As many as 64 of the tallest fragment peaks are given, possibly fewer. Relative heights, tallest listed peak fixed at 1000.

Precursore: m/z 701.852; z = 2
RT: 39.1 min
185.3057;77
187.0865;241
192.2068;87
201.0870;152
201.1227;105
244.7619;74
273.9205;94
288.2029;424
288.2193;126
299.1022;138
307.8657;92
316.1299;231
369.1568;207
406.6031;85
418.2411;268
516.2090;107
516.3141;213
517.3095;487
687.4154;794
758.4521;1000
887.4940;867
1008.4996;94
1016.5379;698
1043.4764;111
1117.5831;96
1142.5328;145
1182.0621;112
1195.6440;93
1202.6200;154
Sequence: EAWEEAGIVGSVR
Estimated confidence: 99%
Competing matches: -
Modifications: none
Molecular formula: C61H95N17O21
Monoisotopic mass: 1401.6888 Da
Cleavages seen: 7 of 12
Precursor neutral mass: 1401.689 Da
Residues the ladder does not order: E1-A2, G7-I8, G10-R13
Fragment assignments: 418.24 = y4 | 517.31 = y5 | 687.42 = y7 | 758.45 = y8 | 887.49 = y9 | 1016.54 = y10 | 1202.62 = y11 | 201.09 = b2 | 516.21 = b4 | 369.16 = b3-H2O | 316.13 = int(WE)

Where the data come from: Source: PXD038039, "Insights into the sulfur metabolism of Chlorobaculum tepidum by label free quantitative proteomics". The biological material was derived from Chlorobaculum tepidum TLS. Conditions of this sample: material: extracellular sulfur globules; time: 20 hours post incubation. Protease: trypsin. Tandem mass spectra were obtained by HCD.